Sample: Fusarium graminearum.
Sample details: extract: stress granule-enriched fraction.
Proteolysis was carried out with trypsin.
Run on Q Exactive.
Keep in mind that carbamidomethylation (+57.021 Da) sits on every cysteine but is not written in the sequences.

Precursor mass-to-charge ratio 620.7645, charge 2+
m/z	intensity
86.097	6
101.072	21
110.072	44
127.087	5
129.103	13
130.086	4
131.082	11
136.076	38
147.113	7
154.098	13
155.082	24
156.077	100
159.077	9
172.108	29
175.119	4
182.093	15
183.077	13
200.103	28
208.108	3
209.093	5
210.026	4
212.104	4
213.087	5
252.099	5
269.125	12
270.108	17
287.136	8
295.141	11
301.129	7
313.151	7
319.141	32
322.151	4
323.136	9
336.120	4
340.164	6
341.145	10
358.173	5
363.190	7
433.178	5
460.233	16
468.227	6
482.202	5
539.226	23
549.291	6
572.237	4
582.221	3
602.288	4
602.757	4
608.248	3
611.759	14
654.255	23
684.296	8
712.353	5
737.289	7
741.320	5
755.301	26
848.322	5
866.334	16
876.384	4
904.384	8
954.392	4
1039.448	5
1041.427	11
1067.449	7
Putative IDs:
* QASAQTN(+0.98)GYYH (99%)
Molecular formula: C53H73N15O20
Theoretical neutral mass: 1239.5156 Da
Intensity explained: 74%
Species: Gibberella zeae
Precursor neutral mass: 1239.514 Da
Order not fixed by the main ion series: Q1-A2
Peaks accounted for: [(156.077, "y1"), (319.141, "y2"), (482.202, "y3"), (539.226, "y4"), (654.255, "y5"), (755.301, "y6"), (954.392, "y8"), (1041.427, "y9"), (200.103, "b2"), (287.136, "b3"), (358.173, "b4"), (301.129, "y2-H2O"), (737.289, "y6-H2O"), (866.334, "y7-NH3"), (433.178, "y7-H2O^2+"), (182.093, "b2-H2O"), (183.077, "b2-NH3"), (269.125, "b3-H2O"), (270.108, "b3-NH3"), (340.164, "b4-H2O"), (341.145, "b4-NH3"), (468.227, "b5-H2O"), (684.296, "b7-H2O"), (741.320, "b8-H2O"), (904.384, "b9-H2O"), (1067.449, "b10-H2O"), (101.072, "a1"), (172.108, "a2"), (611.759, "precursor-H2O^2+"), (131.082, "internal AS-CO"), (159.077, "internal AS"), (336.120, "internal N(+0.98)GY"), (110.072, "immonium H"), (136.076, "immonium Y")]